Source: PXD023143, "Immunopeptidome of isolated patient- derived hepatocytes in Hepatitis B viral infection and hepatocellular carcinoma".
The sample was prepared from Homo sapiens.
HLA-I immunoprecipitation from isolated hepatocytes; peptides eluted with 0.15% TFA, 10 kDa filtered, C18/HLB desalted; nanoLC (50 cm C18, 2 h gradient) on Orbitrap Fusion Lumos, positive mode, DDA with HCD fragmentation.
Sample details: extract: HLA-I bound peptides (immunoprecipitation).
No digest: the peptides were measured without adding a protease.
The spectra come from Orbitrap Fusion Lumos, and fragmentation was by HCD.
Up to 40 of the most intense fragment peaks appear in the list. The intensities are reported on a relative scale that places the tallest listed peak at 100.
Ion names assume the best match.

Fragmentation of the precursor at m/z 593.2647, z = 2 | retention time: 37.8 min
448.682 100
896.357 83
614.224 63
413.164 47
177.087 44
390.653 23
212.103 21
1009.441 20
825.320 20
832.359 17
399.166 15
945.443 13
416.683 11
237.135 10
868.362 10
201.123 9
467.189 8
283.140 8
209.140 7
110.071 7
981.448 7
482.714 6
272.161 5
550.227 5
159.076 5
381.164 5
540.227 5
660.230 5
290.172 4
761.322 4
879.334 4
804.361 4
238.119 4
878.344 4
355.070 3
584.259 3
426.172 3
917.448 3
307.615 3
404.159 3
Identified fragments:
b8++	448.682
b8+	896.357
b5+	614.224
b7++	413.164
y2+	177.087
internal PN	212.103
b9+	1009.441
b7+	825.320
b8-CH4SO+	832.359
b9-CH4SO+	945.443
b2+	237.135
a8+	868.362
internal LS	201.123
b4+	467.189
internal PNA	283.140
a2+	209.140
imm. H	110.071
a9+	981.448
y3-H2O+	272.161
b5-CH4SO+	550.227
y2-H2O+	159.076
b10-NH3++	540.227
y3+	290.172
b7-CH4SO+	761.322
b8-NH3+	879.334
b8-H2O+	878.344
p-H2O++	584.259
b5++	307.615
b7-H2O++	404.159
Candidates, best first:
1) HVDDM(ox)PNALSA | near certain
Modified residues: oxidation on M5 | Molecular formula: C48H76N14O19S | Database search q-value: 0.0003 | Protein match: Hemoglobin subunit alpha (HBA1, P69905) | Protein positions: 73-83 | Taxon: Homo sapiens | Measured neutral mass: 1184.515 Da | Order taken from the database: H1-V2, P6-N7, S10-A11